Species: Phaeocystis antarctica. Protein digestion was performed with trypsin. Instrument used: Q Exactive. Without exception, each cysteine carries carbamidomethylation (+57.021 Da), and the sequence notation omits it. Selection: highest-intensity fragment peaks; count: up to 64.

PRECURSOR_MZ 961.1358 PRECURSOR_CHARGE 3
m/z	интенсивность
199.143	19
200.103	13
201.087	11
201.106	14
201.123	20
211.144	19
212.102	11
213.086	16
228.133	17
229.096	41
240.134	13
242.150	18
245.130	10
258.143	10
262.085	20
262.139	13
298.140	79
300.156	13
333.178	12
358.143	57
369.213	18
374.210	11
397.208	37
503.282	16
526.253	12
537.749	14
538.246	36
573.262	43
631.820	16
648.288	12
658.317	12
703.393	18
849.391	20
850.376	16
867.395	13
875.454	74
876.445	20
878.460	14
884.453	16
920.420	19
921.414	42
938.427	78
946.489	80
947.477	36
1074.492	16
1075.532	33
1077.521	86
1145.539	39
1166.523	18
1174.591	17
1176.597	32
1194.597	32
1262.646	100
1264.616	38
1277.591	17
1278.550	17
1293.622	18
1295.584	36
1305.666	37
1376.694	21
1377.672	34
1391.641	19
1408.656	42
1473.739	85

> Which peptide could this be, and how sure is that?
QHAGGVTTDAPMELPAEVMAGDLSGLADK
Chance of being right: 0.90

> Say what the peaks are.
262.139  y2
333.178  y3
503.282  y5
703.393  y7
875.454  y9
946.489  y10
1077.521  y11
1176.597  y12
1376.694  y14
1473.739  y15
867.395  b9
938.427  b10
1166.523  b12
1295.584  b13
648.288  b13(2+)
1408.656  b14
1264.616  y26-NH3(2+)
849.391  b9-H2O
850.376  b9-NH3
920.420  b10-H2O
921.414  b10-NH3
1278.550  b13-NH3
1391.641  b14-NH3
201.087  int. AE
201.123  int. VT
211.144  int. LP
240.134  int. GVT-H2O
242.150  int. GLA
258.143  int. GVT
298.140  int. PAE
300.156  int. AEV
358.143  int. PME
397.208  int. PAEV

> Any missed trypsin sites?
None were missed.

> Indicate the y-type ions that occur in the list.
y2, y3, y5, y7, y9, y10, y11, y12, y14 and y15.